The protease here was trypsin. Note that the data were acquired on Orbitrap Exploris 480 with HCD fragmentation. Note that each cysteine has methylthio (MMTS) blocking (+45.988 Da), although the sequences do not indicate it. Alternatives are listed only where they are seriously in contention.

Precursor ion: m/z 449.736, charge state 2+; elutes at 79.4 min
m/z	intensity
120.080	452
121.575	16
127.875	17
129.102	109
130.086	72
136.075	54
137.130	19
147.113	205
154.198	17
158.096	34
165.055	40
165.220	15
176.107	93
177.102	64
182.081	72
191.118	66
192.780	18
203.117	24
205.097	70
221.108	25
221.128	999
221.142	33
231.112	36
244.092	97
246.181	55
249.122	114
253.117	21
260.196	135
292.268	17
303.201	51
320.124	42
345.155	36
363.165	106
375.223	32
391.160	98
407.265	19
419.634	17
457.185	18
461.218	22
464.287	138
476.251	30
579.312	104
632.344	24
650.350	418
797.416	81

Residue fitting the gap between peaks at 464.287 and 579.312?
The gap amounts to 115.025; the matching residue is aspartate (D) at residue mass 115.027.

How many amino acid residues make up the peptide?
Peptide length = 8 residues.

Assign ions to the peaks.
147.113 -> y1 +K; 260.196 -> y2 +L; 407.265 -> y3 +F; 464.287 -> y4 +G; 579.312 -> y5 +D; 650.350 -> y6 +A; 797.416 -> y7 +F; 249.122 -> b2 +TF; 129.102 -> y1-H2O; 130.086 -> y1-NH3; 632.344 -> y6-H2O; 231.112 -> b2-H2O; 221.128 -> a2; 177.102 -> int. GF-CO; 205.097 -> int. GF; 244.092 -> int. ADG; 320.124 -> int. DGF; 391.160 -> int. FADG; 120.080 -> Imm-F

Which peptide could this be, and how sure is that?
TFADGFLK
ID confidence: 99%
Not ruled out: none in contention

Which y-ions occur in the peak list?
y1, y2, y3, y4, y5, y6 and y7.

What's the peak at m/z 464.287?
m/z: 464.287 | Ion: y4 | Description: the last 4 residues (GFLK), charge 1+